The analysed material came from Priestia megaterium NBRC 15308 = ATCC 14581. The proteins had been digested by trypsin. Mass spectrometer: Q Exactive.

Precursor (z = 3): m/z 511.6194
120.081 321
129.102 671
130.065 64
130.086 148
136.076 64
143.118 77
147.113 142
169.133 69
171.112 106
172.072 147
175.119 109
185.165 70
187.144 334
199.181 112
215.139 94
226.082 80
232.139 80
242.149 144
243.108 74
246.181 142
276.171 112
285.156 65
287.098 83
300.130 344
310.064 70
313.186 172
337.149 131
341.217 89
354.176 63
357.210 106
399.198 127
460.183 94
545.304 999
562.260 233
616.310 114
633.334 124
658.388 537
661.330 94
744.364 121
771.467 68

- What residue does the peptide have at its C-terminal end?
  The residue is lysine (K).

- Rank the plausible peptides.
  {"FKGNDVTLLGNQVK": "high"}

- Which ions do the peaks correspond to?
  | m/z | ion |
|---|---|
| 120.081 | immonium F |
| 129.102 | y1-H2O |
| 130.086 | y1-NH3 |
| 143.118 | internal-LG-CO |
| 147.113 | y1 |
| 171.112 | internal-LG |
| 172.072 | internal-GN |
| 187.144 | internal-TL-CO |
| 215.139 | internal-TL |
| 243.108 | internal-NQ |
| 246.181 | y2 |
| 276.171 | b2 |
| 285.156 | internal-LGN |
| 287.098 | internal-GND |
| 300.130 | internal-GNQ |
| 357.210 | y3-NH3 |
| 399.198 | internal-GNQV |
| 545.304 | y5 |
| 562.260 | b5 |
| 633.334 | a6 |
| 658.388 | y6 |
| 661.330 | b6 |
| 744.364 | b7-H2O |
| 771.467 | y7 |

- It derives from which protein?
  Thiol peroxidase (tpx, A0A0B6AM22), residues 4 to 17.